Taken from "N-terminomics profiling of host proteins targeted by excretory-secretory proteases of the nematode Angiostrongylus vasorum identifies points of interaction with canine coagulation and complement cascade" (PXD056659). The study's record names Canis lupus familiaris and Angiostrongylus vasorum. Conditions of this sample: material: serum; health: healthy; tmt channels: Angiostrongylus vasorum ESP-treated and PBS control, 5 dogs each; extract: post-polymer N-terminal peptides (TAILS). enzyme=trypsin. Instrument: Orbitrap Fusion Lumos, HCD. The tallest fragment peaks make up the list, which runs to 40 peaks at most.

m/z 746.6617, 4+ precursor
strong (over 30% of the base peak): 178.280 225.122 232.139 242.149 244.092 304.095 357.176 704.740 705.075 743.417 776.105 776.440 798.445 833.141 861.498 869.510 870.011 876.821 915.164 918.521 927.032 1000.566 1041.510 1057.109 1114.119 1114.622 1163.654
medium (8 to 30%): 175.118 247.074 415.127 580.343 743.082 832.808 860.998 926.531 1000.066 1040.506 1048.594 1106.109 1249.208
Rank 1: LQDMGLVDLFNPEK[TMT6plex]SRLPGIVAEGR (confident)
Modified residues: a TMT 6/10/11-plex tag on K14
Theoretical neutral mass: 2982.6164 Da
Precursor mass error: +0.4 ppm
Intensity explained: 55%
Order not shown by the fragments: L1-Q2, G5-L6, P12-L17, P18-E23
Peak annotations: 175.118 (y1), 232.139 (y2), 798.445 (y8), 869.510 (y14++), 926.531 (y15++), 1000.066 (y16++), 704.740 (y17+++), 1114.119 (y18++), 743.082 (y18+++), 1163.654 (y19++), 776.105 (y19+++), 832.808 (y21+++), 242.149 (b2), 357.176 (b3), 860.998 (y14-NH3++), 225.122 (b2-NH3), 304.095 (DMG internal), 743.417 (y18+++ M+1), 776.440 (y19+++ M+1), 861.498 (y14-NH3++ M+1), 870.011 (y14++ M+1), 927.032 (y15++ M+1), 1114.622 (y18++ M+1)